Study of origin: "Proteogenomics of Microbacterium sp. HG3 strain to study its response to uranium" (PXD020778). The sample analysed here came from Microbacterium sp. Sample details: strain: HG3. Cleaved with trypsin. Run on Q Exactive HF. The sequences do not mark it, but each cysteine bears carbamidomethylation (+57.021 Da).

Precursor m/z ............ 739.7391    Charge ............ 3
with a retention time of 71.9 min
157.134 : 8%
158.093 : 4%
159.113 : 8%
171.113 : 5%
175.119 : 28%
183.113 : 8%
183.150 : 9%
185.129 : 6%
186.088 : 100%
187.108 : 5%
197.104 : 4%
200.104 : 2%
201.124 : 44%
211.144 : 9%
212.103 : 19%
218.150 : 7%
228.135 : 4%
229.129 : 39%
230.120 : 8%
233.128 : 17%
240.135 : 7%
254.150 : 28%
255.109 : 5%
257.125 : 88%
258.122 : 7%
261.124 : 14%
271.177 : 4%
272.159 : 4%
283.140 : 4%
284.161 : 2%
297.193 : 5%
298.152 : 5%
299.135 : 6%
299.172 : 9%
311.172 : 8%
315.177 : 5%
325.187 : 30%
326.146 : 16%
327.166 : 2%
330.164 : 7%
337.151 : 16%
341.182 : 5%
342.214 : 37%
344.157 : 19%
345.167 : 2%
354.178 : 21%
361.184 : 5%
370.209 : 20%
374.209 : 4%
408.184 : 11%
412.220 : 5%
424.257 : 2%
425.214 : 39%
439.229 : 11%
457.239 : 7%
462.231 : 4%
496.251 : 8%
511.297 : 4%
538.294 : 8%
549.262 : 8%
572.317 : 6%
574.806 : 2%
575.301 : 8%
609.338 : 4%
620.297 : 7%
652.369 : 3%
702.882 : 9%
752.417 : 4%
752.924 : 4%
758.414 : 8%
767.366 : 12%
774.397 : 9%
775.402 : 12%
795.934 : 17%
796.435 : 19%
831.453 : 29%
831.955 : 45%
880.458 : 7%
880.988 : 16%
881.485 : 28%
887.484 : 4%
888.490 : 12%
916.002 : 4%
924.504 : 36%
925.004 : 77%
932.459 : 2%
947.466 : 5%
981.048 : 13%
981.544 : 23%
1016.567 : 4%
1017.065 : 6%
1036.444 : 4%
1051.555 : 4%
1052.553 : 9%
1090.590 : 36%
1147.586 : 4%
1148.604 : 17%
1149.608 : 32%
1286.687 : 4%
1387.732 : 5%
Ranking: {"GGAALSVASVTGRPIIFASTGER": 0.99}
Modified residues: none | Theoretical neutral mass: 2216.1913 Da | Bond coverage: 16 of 22 | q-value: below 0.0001 | Neutral mass: 2216.195 Da
Fragment ions: 186.088 -> b_3+, 257.125 -> b_4+, 925.004 -> y_18++ iso1, 831.955 -> y_16++ iso1, 229.129 -> a_4+, 342.214 -> a_5+, 1090.590 -> y_10+, 924.504 -> y_18++, 831.453 -> y_16++, 881.485 -> y_17++ iso1, 175.119 -> y_1+, 254.150 -> internal ALS-H2O, 981.544 -> y_19++ iso1, 370.209 -> b_5+, 344.157 -> y_3-NH3+, 796.435 -> y_15++ iso1, 795.934 -> y_15++, 880.988 -> y_17++, 981.048 -> y_19++, 767.366 -> y_7+, 439.229 -> b_6-H2O+, 702.882 -> y_13++, 538.294 -> b_7-H2O+, 549.262 -> y_5+, 457.239 -> b_6+, 620.297 -> y_6+, 880.458 -> y_8+, 1017.065 -> y_20++ iso1, 1387.732 -> y_13-NH3+, 315.177 -> internal TGR, 361.184 -> y_3+, 752.924 -> y_14++ iso1, 158.093 -> a_3+, 1286.687 -> y_12-NH3+, 752.417 -> y_14++, 1016.567 -> y_20++, 462.231 -> y_4+, 609.338 -> b_8-H2O+, 272.159 -> internal ALS, 200.104 -> internal GAA